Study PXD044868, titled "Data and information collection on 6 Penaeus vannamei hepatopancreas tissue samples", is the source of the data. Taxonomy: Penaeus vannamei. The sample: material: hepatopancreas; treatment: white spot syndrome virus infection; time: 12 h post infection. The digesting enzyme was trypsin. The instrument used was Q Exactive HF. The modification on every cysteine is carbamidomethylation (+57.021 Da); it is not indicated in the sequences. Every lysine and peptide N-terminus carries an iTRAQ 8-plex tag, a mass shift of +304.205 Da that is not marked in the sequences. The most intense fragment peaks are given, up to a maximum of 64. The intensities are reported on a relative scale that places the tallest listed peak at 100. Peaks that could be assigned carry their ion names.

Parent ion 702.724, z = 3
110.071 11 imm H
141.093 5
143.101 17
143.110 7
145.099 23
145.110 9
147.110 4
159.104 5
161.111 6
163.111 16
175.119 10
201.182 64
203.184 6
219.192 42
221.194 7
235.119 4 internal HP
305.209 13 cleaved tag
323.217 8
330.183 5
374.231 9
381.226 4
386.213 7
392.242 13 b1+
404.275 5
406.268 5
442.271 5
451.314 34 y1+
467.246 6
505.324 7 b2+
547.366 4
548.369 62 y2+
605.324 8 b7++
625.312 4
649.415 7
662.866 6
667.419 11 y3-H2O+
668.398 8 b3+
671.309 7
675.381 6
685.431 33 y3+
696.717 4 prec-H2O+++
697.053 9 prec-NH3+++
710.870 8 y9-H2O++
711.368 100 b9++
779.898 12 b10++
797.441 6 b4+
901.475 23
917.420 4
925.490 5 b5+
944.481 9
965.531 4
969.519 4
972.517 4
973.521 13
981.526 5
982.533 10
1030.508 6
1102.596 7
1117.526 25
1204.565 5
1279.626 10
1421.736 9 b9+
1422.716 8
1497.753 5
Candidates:
  SLYEQQRPN[+0.9840]HPK [95%]
Modifications: deamidation on N9
Chemical formula: C79[13C]14H148N26[15N]2O27
Calculated mass: 2105.1479 Da
Matched intensity: 44%
Backbone bonds with an ion: 9 of 11
Neutral mass: 2105.150 Da
Residues the ladder does not order: Q6-R7, P8-N9